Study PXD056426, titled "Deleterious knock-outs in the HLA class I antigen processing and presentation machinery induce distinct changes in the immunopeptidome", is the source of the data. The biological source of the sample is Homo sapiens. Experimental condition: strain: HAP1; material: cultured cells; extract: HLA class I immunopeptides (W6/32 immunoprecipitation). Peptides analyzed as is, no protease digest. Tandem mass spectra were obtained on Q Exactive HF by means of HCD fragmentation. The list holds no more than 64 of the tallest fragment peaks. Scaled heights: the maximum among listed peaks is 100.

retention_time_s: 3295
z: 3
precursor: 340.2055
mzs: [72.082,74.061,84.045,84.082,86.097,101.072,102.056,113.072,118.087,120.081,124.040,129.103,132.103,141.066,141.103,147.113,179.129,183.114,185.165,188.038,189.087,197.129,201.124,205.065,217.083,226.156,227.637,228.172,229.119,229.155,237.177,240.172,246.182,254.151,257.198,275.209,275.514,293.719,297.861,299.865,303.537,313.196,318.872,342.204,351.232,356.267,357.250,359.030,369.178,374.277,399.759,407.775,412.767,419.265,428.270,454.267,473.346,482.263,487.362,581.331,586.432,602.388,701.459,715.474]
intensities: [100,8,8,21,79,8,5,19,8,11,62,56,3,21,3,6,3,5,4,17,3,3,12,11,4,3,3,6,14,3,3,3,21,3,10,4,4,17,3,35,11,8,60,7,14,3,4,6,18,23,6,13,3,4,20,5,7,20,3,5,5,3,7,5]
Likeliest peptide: GM[Oxidation]LDLVKKV
Match confidence: very strong
Modifications: oxidation on M2 | Formula: C45H83N11O13S | Matched intensity: 55% | Cleavages seen: 7 of 8 | From protein: Glucocorticoid modulatory element-binding protein 2 (GMEB2, Q9UKD1) | Residues: 289-297 | Order not fixed by the main ion series: G1-M2
Peak annotations:
72.082: immonium V
84.082: immonium K-NH3
86.097: immonium L/I
118.087: y1
141.066: b2-CH4SO
179.129: y3-NH3++
205.065: b2
228.172: y2-H2O
229.155: y2-NH3
237.177: y4++
246.182: y2
254.151: b3-CH4SO
293.719: y5++
318.872: precursor-CH4SO+++
342.204: int LDL
351.232: y6++
356.267: y3-H2O
357.250: y3-NH3
369.178: b4-CH4SO
374.277: y3
407.775: y7++
473.346: y4
482.263: b5-CH4SO
581.331: b6-CH4SO
586.432: y5
701.459: y6